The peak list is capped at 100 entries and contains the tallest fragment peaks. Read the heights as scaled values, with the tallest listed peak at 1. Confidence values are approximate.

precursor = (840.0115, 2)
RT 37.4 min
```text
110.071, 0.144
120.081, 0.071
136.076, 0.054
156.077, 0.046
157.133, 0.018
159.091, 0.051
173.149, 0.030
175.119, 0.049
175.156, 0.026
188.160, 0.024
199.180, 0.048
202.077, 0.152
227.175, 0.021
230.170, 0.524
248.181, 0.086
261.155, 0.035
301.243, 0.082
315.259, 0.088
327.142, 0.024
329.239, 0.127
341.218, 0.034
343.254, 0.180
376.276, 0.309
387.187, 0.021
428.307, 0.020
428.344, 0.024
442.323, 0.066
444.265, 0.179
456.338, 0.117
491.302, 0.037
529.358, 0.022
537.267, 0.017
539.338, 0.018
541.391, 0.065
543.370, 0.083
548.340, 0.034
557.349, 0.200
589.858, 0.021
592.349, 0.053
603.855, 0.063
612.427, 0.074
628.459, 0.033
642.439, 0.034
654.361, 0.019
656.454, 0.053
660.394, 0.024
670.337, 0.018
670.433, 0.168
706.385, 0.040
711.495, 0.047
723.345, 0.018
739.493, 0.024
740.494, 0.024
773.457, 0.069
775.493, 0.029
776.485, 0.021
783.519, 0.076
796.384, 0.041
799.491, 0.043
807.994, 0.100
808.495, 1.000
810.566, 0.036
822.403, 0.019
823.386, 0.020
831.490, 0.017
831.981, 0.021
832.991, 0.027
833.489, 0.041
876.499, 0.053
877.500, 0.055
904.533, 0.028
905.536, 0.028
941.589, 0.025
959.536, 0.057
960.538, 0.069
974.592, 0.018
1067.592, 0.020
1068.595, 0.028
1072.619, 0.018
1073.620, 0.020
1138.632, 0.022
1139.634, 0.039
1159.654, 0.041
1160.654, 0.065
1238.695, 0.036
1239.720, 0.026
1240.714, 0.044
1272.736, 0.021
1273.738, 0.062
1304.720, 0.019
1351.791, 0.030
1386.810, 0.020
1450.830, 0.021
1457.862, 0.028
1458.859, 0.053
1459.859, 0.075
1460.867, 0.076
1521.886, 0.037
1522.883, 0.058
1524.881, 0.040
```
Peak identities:
  230.170 intact tag
  376.276 y1
  329.239 b1
  301.243 a1
  612.427 b4
  442.323 b2
  541.391 b3
  136.076 Y immonium
  592.349 y3
  833.489 y6
  775.493 b5
  905.536 y7 13C
  904.533 y7
  1138.632 y9
  1067.592 y8
  974.592 b8
  831.490 precursor-NH3^2
Possible identities:
* [TMT6plex]-VIVAYAGALSEK[TMT6plex] [almost certain, 99%]
Calculated monoisotopic mass: 1678.0071 Da; Share of listed intensity explained: 23%; Bonds covered: 9 of 11; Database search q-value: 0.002; Neutral mass: 1678.008 Da

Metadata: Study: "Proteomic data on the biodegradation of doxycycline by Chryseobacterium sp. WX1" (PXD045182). The origin of the sample is Chryseobacterium sp. P567. Conditions of this sample: strain: WX1; material: cells; time: 24 h; medium: doxycycline degradation medium. Proteins were subjected to digestion with trypsin. Note that the data were acquired on Orbitrap Exploris 480 with HCD fragmentation.